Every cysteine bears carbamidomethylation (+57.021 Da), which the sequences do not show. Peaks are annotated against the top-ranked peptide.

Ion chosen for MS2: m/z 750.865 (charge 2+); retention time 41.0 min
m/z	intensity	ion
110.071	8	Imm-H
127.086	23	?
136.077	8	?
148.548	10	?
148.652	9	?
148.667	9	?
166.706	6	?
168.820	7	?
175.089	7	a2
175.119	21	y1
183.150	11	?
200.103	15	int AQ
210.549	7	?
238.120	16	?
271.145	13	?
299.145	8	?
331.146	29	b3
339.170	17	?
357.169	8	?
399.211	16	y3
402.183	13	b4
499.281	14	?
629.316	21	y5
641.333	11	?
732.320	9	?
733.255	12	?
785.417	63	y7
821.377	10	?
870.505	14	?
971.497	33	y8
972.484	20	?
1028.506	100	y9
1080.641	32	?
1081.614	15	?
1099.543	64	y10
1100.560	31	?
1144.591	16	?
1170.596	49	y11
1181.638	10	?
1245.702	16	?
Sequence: MAQAAGWGVMVSHR (99%)
PTMs: none; Calculated mass: 1499.7126 Da; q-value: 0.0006; Measured neutral mass: 1499.715 Da

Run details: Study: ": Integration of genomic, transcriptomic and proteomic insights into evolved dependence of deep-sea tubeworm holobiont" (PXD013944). Sample conditions: organism: Paraescarpia echinospica with endosymbiont; material: trophosome; setting: deep-sea cold seep. Peptides were generated by digestion with trypsin. MS instrument: LTQ Orbitrap.